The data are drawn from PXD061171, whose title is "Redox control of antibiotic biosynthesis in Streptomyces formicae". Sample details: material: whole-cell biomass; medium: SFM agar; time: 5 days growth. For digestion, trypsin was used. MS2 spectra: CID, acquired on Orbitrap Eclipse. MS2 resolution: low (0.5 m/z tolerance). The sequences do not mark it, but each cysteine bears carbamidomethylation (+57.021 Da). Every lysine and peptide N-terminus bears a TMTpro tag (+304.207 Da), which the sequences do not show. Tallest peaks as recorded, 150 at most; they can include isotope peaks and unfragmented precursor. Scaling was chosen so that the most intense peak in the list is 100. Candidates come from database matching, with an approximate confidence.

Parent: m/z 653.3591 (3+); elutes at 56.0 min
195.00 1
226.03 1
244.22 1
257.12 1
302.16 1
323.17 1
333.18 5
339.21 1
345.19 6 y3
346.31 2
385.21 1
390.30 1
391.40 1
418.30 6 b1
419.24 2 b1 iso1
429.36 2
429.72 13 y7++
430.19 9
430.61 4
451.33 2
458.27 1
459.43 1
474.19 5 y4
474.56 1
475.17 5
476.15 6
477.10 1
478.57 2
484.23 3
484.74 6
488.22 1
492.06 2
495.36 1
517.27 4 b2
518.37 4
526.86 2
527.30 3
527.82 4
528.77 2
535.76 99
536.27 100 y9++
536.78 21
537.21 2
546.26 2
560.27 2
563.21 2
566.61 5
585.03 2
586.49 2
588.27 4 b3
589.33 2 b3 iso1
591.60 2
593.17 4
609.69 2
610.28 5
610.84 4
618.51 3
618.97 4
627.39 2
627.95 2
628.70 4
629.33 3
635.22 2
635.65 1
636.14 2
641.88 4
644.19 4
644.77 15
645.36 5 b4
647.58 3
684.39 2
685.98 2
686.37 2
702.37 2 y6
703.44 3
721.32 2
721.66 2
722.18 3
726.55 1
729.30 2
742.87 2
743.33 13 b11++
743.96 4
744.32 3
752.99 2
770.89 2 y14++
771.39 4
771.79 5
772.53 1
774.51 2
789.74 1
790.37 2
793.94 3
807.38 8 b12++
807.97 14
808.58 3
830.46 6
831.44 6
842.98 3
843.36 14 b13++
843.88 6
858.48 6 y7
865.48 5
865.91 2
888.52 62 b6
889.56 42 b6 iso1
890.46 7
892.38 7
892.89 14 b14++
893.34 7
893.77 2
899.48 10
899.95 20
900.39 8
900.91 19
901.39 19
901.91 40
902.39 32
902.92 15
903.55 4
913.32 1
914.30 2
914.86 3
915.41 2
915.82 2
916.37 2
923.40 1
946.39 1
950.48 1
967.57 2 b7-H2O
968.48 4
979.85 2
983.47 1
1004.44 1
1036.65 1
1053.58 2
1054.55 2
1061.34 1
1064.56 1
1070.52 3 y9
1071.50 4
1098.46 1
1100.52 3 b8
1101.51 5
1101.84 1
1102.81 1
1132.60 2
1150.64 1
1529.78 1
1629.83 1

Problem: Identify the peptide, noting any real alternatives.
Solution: LVAGQDPDRVEEAVR (near certain, 99%)

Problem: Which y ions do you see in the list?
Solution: y3, y4, y6, y7, y9 and y14.